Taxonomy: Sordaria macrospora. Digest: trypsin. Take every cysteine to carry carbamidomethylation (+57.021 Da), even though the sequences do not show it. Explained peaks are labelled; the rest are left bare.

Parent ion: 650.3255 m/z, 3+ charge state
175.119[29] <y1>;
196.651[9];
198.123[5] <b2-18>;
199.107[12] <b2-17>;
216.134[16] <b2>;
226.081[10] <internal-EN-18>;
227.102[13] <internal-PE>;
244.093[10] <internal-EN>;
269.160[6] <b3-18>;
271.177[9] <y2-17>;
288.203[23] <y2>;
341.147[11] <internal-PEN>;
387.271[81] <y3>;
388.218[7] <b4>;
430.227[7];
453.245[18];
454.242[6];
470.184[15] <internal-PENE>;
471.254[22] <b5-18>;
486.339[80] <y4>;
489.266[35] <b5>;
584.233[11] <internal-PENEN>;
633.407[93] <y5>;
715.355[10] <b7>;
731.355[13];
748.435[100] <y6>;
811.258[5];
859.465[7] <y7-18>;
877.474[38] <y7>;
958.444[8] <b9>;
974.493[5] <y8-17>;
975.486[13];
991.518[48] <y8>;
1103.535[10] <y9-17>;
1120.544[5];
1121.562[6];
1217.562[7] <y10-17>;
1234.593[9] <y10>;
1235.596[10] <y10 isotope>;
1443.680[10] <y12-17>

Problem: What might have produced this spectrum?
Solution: SKATTPENENEDFVVLR
Match probability: 99%

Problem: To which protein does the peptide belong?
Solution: Pyridoxal phosphate homeostasis protein (SMACR_09360, A0A8S8Z9W3), residues 192 to 208.

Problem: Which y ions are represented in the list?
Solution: y1, y2, y3, y4, y5, y6, y7, y8 and y10.

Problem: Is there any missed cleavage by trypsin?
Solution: The count is 1, after K2.